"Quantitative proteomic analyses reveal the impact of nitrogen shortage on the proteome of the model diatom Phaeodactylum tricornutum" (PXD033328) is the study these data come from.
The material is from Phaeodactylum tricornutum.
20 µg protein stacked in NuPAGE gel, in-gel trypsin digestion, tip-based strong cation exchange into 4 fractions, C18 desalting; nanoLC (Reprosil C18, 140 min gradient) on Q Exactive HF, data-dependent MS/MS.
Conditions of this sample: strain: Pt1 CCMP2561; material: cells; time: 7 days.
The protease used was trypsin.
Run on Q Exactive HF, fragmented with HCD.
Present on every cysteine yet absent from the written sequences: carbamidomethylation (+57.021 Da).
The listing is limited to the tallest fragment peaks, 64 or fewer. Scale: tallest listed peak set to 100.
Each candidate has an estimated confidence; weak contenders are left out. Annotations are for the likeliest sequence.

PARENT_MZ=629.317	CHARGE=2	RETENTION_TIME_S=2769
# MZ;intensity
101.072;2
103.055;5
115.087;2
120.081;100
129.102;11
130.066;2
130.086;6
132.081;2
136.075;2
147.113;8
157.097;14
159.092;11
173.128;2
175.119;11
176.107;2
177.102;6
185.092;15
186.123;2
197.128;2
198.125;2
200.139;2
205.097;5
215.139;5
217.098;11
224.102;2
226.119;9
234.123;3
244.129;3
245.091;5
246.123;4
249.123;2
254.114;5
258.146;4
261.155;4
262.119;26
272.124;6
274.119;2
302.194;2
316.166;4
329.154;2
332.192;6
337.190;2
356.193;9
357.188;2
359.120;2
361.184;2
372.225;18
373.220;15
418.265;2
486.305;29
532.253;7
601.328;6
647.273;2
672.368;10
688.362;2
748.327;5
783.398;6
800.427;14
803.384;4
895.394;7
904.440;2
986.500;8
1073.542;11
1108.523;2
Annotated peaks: 486.305 -> y4, 373.220 -> y3, 185.092 -> b2, 800.427 -> y7, 157.097 -> a2, 159.092 -> immonium W, 175.119 -> y1, 1073.542 -> y9, 672.368 -> y6, 356.193 -> y3-NH3, 986.500 -> y8, 272.124 -> b3, 601.328 -> y5, 783.398 -> y7-NH3, 254.114 -> b3-H2O, 244.129 -> a3, 101.072 -> immonium Q
ID: SPSWQADIPTR - 0.99
Modifications: none
Theoretical neutral mass: 1256.6149 Da
Bonds covered: 8 of 10
Protein match: NADH:ubiquinone oxidoreductase intermediate-associated protein 30 domain-containing protein (PTTT1_LOCUS7131, A0A8J9S0T5)
Residues: 116-126
Further peaks fit a co-eluting peptide: FNVFTDCPQK [z=2] - 147.113 -> y1, 262.119 -> b2, 372.225 -> y3, 532.253 -> y4, 748.327 -> y6, 895.394 -> y7